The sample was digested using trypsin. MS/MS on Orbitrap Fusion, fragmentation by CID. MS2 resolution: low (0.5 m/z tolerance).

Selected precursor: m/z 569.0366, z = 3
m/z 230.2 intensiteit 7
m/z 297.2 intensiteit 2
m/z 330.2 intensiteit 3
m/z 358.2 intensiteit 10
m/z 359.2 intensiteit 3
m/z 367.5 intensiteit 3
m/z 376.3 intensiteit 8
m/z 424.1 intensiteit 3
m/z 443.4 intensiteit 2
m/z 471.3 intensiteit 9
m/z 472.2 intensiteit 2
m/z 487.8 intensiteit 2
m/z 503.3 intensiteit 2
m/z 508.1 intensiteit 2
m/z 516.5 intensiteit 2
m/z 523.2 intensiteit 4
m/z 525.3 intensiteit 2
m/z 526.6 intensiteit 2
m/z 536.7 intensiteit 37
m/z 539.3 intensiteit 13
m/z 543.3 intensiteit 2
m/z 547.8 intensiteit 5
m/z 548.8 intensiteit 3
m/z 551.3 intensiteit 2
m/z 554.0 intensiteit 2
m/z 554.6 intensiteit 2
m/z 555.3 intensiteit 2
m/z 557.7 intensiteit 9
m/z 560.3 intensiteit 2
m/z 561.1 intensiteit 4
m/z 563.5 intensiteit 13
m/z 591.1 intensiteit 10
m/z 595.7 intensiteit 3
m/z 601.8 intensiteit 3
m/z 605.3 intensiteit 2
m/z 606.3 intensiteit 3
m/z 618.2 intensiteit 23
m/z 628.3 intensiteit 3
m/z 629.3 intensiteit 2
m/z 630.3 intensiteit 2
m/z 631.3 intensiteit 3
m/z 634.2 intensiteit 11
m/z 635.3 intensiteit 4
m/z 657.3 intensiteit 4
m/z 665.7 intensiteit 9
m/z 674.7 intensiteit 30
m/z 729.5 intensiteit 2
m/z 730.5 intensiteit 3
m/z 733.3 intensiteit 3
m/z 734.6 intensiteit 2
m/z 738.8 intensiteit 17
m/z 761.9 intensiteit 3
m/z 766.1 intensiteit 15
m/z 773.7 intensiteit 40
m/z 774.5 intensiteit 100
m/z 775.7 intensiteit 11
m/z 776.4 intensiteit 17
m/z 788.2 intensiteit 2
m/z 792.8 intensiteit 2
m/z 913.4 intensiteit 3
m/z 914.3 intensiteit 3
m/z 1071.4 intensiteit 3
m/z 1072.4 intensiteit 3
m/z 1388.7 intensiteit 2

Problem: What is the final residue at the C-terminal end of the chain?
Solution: The residue is lysine (K).

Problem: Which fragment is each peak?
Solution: 376.3 is y1, 367.5 is y2²⁺, 536.7 is y5²⁺, 618.2 is y6²⁺, 674.7 is y7²⁺, 471.3 is b2, 634.2 is b3, 665.7 is b7²⁺, 330.2 is a1, 606.3 is a3, 472.2 is b2 iso1, 635.3 is b3 iso1

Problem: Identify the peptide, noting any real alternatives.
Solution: [TMT6plex]-QIYPQLK[TMT6plex]K[TMT6plex] - high